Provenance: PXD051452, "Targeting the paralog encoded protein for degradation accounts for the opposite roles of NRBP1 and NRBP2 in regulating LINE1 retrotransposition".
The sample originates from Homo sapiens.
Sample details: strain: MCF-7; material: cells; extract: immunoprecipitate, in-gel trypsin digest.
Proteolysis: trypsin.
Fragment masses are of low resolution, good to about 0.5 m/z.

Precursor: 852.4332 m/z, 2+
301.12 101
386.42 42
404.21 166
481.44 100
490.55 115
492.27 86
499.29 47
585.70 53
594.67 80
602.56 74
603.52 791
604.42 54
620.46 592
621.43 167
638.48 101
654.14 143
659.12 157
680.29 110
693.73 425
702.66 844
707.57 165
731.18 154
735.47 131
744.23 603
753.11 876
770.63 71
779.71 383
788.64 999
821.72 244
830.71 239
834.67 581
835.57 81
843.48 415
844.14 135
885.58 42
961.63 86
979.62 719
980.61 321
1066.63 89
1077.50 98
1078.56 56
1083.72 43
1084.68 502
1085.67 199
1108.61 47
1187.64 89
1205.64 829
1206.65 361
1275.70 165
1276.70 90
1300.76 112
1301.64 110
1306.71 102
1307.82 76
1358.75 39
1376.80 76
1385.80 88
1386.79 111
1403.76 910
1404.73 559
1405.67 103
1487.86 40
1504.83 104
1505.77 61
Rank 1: AKTPTPEPFDSETRK
Estimated confidence: near certain
Not ruled out: none found
PTMs: none
Precursor error: -0.4 ppm
Share of listed intensity explained: 67%
Backbone bonds with an ion: 10 of 14
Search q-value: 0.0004
Protein: Nuclear receptor-binding protein 2 (NRBP2, Q9NSY0)
Order taken from the database: A1-K2, P8-F9, S11-E12, T13-R14
Peaks accounted for:
1403.76: y12
753.11: y13(2+)
702.66: y12(2+)
1205.64: y10
603.52: y10(2+)
979.62: y8
620.46: y5
1404.73: y12 iso1
1084.68: b10
843.48: precursor-H2O(2+)
779.71: b14(2+)
1206.65: y10 iso1
980.61: y8 iso1
1085.67: b10 iso1
621.43: y5 iso1
404.21: y3
654.14: y11(2+)
735.47: y6
490.55: y8(2+)
1300.76: b12
1386.79: y12-NH3
1301.64: b12 iso1
1504.83: y13
1306.71: y11
481.44: b5-H2O or y8-H2O(2+)
1066.63: b10-H2O
1187.64: y10-H2O
1385.80: y12-H2O
961.63: y8-H2O
1307.82: y11 iso1
602.56: y5-H2O
1505.77: y13 iso1
499.29: b5
1108.61: y9
386.42: y3-H2O
1487.86: y13-NH3